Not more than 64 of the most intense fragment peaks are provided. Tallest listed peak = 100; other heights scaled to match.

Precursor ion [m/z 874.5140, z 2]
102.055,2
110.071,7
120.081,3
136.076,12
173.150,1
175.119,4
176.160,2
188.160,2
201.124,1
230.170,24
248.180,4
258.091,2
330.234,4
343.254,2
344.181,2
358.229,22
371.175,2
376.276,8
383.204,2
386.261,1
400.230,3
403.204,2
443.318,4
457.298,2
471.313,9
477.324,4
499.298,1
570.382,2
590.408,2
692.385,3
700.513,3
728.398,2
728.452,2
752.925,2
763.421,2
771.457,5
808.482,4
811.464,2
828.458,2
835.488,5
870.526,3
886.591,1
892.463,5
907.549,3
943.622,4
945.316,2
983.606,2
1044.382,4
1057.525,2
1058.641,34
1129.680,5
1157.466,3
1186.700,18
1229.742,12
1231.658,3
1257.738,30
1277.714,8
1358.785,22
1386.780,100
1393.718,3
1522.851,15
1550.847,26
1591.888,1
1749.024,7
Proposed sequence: [+229.1629]-QIPC[+57.0215]IVSMLTK[+229.1629] (90%)
Chemical formula: C72[13C]8H140N16[15N]2O20S2
Monoisotopic mass: 1747.0142 Da
Mass error: -0.4 ppm
Intensity explained: 19%
Bonds covered: 8 of 10
Protein: Caspase-3 (CASP3, P42574)
Protein positions: 261-271
Protein's organism: Homo sapiens
Neutral mass: 1747.013 Da
Peaks accounted for: {"230.17": "whole tag", "358.23": "b1+", "471.31": "b2+", "376.28": "y1+", "1277.71": "y9+", "443.32": "a2+", "808.48": "y5+", "477.32": "y2+", "330.23": "a1+", "907.55": "y6+", "590.41": "y3+", "728.40": "b4+"}

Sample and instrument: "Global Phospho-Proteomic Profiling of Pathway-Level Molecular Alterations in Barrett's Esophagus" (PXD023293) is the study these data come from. The sample under study is from Homo sapiens. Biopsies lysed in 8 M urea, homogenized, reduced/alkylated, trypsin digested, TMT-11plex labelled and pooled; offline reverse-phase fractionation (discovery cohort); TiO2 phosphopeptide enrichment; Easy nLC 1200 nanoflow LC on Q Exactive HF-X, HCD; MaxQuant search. Recorded for this sample: material: esophageal biopsy; multiplexed: Barrett's esophagus, paired adjacent normal and non-Barrett's control biopsies. Proteolysis: trypsin. Which instrument? Q Exactive HF-X. Fragment peaks have been charge-reduced to 1+ wherever their charge could be determined.